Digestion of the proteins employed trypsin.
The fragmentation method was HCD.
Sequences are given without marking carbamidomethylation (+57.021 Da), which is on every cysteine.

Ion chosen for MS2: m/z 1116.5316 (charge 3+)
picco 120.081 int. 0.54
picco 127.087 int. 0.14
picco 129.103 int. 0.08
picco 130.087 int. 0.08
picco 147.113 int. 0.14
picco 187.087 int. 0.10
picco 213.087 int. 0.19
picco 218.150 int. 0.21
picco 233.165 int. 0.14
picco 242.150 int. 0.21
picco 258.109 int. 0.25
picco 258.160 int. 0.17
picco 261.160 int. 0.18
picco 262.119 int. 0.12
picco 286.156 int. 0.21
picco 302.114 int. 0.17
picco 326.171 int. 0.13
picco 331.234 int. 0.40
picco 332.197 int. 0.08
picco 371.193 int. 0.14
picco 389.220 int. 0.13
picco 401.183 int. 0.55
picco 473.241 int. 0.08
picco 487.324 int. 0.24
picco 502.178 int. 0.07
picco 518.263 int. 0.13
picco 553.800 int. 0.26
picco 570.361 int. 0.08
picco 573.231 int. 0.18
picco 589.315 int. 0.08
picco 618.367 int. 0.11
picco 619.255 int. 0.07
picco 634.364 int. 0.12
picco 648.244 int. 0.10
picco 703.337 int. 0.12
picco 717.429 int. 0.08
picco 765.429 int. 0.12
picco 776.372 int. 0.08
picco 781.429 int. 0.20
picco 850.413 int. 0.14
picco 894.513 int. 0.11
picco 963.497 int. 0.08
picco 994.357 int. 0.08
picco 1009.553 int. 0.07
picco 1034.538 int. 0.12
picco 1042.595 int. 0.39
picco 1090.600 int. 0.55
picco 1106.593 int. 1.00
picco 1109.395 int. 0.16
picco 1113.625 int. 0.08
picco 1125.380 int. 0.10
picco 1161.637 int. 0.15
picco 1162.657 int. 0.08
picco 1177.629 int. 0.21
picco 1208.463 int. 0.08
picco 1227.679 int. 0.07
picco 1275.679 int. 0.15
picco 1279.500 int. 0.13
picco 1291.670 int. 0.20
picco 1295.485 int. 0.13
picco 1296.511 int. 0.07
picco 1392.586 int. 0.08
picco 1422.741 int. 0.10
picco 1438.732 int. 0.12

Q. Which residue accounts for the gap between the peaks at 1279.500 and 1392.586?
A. The observed gap, 113.086, agrees with the residue mass of leucine or isoleucine (L/I), 113.084.

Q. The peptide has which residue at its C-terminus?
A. Lysine [K].

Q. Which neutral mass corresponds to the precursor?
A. 3346.573 Da, which is the difference m/z − 1.00728 multiplied by 3.

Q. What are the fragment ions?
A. y_1+ (147.113), y_2+ (218.150), y_3+ (331.234), y_5+ (487.324), y_6+ (634.364), y_7+ (781.429), y_8+ (894.513), y_10+ (1106.593), y_10++ (553.800), y_11+ (1177.629), y_11++ (589.315), y_12+ (1291.670), y_13+ (1438.732), b_2+ (286.156), b_3+ (401.183), b_5+ (619.255), b_8+ (994.357), b_9+ (1109.395), b_10+ (1208.463), b_11+ (1279.500), b_12+ (1392.586), y_1-H2O+ (129.103), y_1-NH3+ (130.087), y_6-CH4SO+ (570.361), y_7-CH4SO+ (717.429), y_10-CH4SO+ (1042.595), y_11-CH4SO+ (1113.625), y_12-CH4SO+ (1227.679), a_2+ (258.160), internal PD (213.087), internal LF-CO (233.165), internal LQ (242.150), internal QE (258.109), internal LF (261.160), internal FN (262.119), internal WD (302.114), internal PDI (326.171), internal ALF (332.197), internal LQE (371.193), internal FLQ (389.220), internal PDIF (473.241), internal FLQE (518.263), F immonium (120.081)

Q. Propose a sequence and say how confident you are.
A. VWDMSMDEDVALFLQEFNAPDIFM[Oxidation]GVLAK - 99%

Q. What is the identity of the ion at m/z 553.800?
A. The signal at m/z 553.800 is annotated y_10++: the last 10 residues (PDIFMGVLAK), charge 2+.

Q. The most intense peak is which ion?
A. That peak, m/z 1106.593, is y_10+: the last 10 residues (PDIFMGVLAK), charge 1+.

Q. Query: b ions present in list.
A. b2, b3, b5, b8, b9, b10, b11 and b12.